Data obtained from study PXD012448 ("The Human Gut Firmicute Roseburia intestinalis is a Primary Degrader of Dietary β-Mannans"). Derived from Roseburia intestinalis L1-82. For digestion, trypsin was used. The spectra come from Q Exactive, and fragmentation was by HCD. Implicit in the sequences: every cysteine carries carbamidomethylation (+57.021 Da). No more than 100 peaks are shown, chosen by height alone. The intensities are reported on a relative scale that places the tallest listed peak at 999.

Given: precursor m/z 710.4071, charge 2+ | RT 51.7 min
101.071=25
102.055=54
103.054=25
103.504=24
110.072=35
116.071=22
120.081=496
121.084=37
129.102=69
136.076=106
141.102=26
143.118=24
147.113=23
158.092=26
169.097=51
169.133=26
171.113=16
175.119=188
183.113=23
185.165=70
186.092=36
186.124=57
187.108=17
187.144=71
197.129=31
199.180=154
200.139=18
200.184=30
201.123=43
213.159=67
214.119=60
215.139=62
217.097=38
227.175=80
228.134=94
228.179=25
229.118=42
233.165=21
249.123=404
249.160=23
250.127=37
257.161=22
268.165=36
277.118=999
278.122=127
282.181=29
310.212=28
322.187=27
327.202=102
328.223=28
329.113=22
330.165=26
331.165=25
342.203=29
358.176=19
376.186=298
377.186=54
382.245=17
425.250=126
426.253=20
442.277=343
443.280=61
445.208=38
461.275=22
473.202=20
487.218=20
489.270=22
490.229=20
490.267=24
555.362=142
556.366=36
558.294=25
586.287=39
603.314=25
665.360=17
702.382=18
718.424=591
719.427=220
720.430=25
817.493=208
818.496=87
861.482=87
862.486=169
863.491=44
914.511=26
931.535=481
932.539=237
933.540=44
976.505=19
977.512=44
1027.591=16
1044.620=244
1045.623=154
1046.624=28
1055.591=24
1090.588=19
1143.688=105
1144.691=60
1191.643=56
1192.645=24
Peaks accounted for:
* 175.119 = y1 +R
* 442.277 = y4 +PAV
* 555.362 = y5 +I
* 718.424 = y6 +Y
* 817.493 = y7 +V
* 931.535 = y8 +N
* 1044.620 = y9 +L
* 1143.688 = y10 +V
* 277.118 = b2 +FE
* 376.186 = b3 +V
* 489.270 = b4 +L
* 603.314 = b5 +N
* 702.382 = b6 +V
* 158.092 = y1-NH3
* 257.161 = y2-NH3
* 425.250 = y4-NH3
* 914.511 = y8-NH3
* 1027.591 = y9-NH3
* 358.176 = b3-H2O
* 586.287 = b5-NH3
* 249.123 = a2
* 461.275 = a4
* 141.102 = internal-PA-CO
* 143.118 = internal-AV-CO
* 169.097 = internal-PA
* 171.113 = internal-AV
* 185.165 = internal-VL-CO
* 186.124 = internal-NV-CO
* 200.139 = internal-LN-CO
* 201.123 = internal-EV-CO
* 213.159 = internal-VL
* 214.119 = internal-NV
* 228.134 = internal-LN
* 229.118 = internal-EV
* 268.165 = internal-PAV
* 282.181 = internal-IPA
* 327.202 = internal-VLN
* 342.203 = internal-EVL
* 490.267 = internal-LNVY
* 102.055 = immonium E
* 120.081 = immonium F
* 136.076 = immonium Y
* 121.084 = immonium F isotope
* 250.127 = a2 isotope
* 278.122 = b2 isotope
* 377.186 = b3 isotope
* 426.253 = y4-NH3 isotope
* 443.280 = y4 isotope
* 556.366 = y5 isotope
* 719.427 = y6 isotope
* 720.430 = y6 2nd isotope
* 818.496 = y7 isotope
* 932.539 = y8 isotope
* 933.540 = y8 2nd isotope
* 1045.623 = y9 isotope
* 1046.624 = y9 2nd isotope
* 1144.691 = y10 isotope
First choice: FEVLNVYIPAVR
Confidence: very strong, 99%
Modifications: none
Formula: C68H106N16O17
Calculated mass: 1418.7922 Da
Mass error: +5.3 ppm
Cleavages seen: 8 of 11
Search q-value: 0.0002
Order not shown by the fragments: F1-E2, P9-V11